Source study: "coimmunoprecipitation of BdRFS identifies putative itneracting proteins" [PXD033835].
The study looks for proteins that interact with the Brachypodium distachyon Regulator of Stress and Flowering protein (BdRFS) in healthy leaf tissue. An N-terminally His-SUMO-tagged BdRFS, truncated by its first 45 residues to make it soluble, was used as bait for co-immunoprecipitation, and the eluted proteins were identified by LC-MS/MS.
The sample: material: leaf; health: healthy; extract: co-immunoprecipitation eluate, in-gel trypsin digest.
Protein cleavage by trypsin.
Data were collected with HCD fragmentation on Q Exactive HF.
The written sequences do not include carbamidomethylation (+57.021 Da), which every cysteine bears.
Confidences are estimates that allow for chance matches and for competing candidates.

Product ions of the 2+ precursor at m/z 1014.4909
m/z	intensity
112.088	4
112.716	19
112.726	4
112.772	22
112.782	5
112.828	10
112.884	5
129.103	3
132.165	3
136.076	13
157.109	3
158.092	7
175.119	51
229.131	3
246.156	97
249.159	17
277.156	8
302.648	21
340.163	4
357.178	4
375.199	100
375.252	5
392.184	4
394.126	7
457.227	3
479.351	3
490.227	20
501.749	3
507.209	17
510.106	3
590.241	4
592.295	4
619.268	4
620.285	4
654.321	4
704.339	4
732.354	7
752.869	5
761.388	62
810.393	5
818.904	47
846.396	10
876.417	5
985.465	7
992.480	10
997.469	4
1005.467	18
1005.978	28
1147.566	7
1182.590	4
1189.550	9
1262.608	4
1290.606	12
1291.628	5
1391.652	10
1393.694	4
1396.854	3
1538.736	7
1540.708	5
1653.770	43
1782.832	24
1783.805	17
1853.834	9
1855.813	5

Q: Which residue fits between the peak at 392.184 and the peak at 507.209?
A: Observed difference: 115.025. Matching residue: aspartate (D). Residue mass: 115.027.

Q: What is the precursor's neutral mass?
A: Mass (neutral) 2026.967 Da, computed as (m/z − 1.00728) × 2.

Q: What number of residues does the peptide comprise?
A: It contains 17 residues.

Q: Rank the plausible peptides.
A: LYDDLTTGFRNLEDEAR
Probability: 0.99

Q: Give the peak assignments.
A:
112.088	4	immonium R-17
112.716	19	none
112.726	4	none
112.772	22	none
112.782	5	none
112.828	10	none
112.884	5	none
129.103	3	none
132.165	3	none
136.076	13	immonium Y
157.109	3	y1-18
158.092	7	y1-17
175.119	51	y1
229.131	3	y2-17
246.156	97	y2
249.159	17	a2
277.156	8	b2
302.648	21	none
340.163	4	none
357.178	4	int NLE
375.199	100	y3
375.252	5	none
392.184	4	b3
394.126	7	int YDD
457.227	3	none
479.351	3	none
490.227	20	y4
501.749	3	y8(2+)
507.209	17	b4
510.106	3	none
590.241	4	none
592.295	4	a5
619.268	4	y5
620.285	4	b5
654.321	4	y11(2+)
704.339	4	none
732.354	7	y6
752.869	5	y13-17(2+)
761.388	62	y13(2+)
810.393	5	y14-17(2+)
818.904	47	y14(2+)
846.396	10	y7
876.417	5	y15(2+)
985.465	7	y8-17
992.480	10	none
997.469	4	none
1005.467	18	prec-18(2+)
1005.978	28	prec-17(2+)
1147.566	7	none
1182.590	4	b10
1189.550	9	y10-17
1262.608	4	none
1290.606	12	y11-17
1291.628	5	none
1391.652	10	y12-17
1393.694	4	none
1396.854	3	none
1538.736	7	b13
1540.708	5	none
1653.770	43	b14
1782.832	24	b15
1783.805	17	none
1853.834	9	b16
1855.813	5	none

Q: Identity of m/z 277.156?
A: Ion: b2. m/z: 277.156. Corresponds to the first 2 residues (LY), charge 1+.

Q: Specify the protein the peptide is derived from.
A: V-type proton ATPase catalytic subunit A (LOC100837180, I1HXT6), residues 605 to 621; number of other genes with the same peptide: 1.

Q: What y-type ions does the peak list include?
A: y1, y2, y3, y4, y5, y6, y7, y8, y11, y13, y14 and y15.

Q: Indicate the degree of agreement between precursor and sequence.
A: Calculation gives m/z 1014.4871, hence an error of +3.8 ppm.